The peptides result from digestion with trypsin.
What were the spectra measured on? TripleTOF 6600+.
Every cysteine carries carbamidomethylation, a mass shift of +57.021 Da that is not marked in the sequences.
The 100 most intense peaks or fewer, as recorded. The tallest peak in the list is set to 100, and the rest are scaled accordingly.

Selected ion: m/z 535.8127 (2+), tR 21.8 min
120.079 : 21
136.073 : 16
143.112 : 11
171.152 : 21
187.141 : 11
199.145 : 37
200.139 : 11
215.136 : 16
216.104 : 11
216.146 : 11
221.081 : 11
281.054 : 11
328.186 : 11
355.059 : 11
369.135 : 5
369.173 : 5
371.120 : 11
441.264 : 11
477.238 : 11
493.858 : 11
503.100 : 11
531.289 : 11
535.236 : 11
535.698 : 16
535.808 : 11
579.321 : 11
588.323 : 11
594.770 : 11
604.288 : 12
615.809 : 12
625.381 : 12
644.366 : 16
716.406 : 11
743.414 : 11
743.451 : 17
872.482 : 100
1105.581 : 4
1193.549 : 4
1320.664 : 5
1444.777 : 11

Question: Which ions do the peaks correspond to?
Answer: 531.289 y4 | 644.366 y5 +L | 743.451 y6 +V | 872.482 y7 +E | 199.145 b2 +VV | 328.186 b3 +E | 171.152 a2

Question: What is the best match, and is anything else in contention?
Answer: VVEVLNELR
ID confidence: secure